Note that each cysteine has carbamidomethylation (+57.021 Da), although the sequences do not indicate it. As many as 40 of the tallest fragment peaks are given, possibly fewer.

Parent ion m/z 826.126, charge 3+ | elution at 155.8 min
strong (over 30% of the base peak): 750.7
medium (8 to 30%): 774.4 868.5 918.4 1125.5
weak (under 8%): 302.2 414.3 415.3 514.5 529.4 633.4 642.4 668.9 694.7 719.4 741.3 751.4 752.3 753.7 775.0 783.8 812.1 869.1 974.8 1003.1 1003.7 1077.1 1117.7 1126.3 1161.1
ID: (carb)-LAPFGIVGLETAFPLLYTHFVK
Confidence: possible
Explained peaks: 642.4 = b6, 741.3 = b7, 750.7 = y20³⁺, 774.4 = y21³⁺ or y13-H2O²⁺, 783.8 = y13²⁺, 868.5 = y15²⁺, 918.4 = y16²⁺, 1003.1 = y18²⁺, 1077.1 = y19²⁺, 1125.5 = y20²⁺, 1161.1 = y21²⁺

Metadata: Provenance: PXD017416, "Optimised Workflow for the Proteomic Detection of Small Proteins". Sample source (organism): Bacillus subtilis subsp. subtilis str. 168. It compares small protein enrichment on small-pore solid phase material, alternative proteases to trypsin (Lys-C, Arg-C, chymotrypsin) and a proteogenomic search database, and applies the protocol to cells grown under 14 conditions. Sample conditions: strain: 168 trp+; material: cells; extract: Lys-C digest; method: LTQ Orbitrap Elite, CID. The sample was digested using trypsin. The data were collected using CID fragmentation. The fragment scans are low resolution (about ±0.5 m/z).